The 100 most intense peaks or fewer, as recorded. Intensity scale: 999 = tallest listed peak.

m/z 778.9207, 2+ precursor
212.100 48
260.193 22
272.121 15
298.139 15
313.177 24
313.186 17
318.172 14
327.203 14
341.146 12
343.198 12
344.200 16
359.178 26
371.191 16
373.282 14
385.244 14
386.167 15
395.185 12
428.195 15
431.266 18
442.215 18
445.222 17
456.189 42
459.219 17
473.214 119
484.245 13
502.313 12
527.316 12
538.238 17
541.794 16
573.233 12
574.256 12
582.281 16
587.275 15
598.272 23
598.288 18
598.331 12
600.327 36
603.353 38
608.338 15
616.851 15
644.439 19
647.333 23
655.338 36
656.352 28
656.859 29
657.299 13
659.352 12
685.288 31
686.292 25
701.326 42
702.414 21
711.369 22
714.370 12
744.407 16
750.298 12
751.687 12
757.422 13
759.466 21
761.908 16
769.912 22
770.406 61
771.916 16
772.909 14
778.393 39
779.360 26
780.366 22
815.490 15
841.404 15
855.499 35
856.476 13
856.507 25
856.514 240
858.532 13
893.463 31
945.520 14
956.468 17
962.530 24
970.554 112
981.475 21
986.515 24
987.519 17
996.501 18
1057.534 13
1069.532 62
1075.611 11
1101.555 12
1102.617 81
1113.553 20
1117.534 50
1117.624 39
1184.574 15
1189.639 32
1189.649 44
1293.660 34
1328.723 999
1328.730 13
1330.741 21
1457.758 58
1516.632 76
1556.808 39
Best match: VEPNFNPDTVAILK
Estimated confidence: 0.99
Modifications: none
Formula: C71H113N17O22
Theoretical neutral mass: 1555.8246 Da
Bonds covered: 9 of 13
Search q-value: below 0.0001
Neutral mass: 1555.827 Da
Order not shown by the fragments: P3-N4, T9-A11, L13-K14
Annotation: 260.193 y2; 373.282 y3; 644.439 y6; 759.466 y7; 856.514 y8; 970.554 y9; 1117.624 y10; 1328.723 y12; 1457.758 y13; 587.275 b5; 701.326 b6; 1184.574 b11; 656.352 y12-17^2; 769.912 precursor-18^2; 770.406 precursor-17^2; 341.146 int EPN; 385.244 int TVAI; 473.214 int PNFN; 656.859 y12-17^2 13C

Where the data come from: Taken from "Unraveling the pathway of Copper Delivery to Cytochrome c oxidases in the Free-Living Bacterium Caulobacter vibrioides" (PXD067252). The biological source of the sample is Caulobacter vibrioides NA1000. Protease: trypsin. The instrument in this experiment was timsTOF Pro.